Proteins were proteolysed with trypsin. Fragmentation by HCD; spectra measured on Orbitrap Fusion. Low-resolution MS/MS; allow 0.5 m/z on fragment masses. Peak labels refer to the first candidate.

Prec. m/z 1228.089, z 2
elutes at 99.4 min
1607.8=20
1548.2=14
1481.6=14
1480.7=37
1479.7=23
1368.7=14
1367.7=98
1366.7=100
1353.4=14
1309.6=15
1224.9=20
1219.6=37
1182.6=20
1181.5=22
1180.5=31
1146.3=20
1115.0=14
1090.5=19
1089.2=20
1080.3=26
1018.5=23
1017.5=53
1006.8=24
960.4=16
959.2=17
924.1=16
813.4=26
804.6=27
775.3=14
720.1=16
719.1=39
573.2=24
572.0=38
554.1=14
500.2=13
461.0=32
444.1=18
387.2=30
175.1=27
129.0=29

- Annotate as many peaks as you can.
  175.1: y1
387.2: y3
444.1: b4
500.2: y4
554.1: b5-H2O
572.0: b5
719.1: b6
720.1: b6 isotope
804.6: y14++
813.4: y7
959.2: b8-NH3
960.4: y8
1017.5: y9
1018.5: y9 isotope
1089.2: b9
1146.3: b10
1180.5: y10
1181.5: y10 isotope
1309.6: y11
1366.7: y12
1367.7: y12 isotope
1479.7: y13
1607.8: y14

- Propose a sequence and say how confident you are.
  [Gln->pyro-Glu]-QNCDQFEKLGEYGFQNALIVR - 99%

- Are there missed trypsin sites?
  It contains 1, located after K8.

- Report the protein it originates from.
  Albumin (ALB, P02769, Bos taurus), residues 413 to 433.

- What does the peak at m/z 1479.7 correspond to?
  The ion observed at m/z 1479.7 is y13. It represents the last 13 residues (LGEYGFQNALIVR), charge 1+.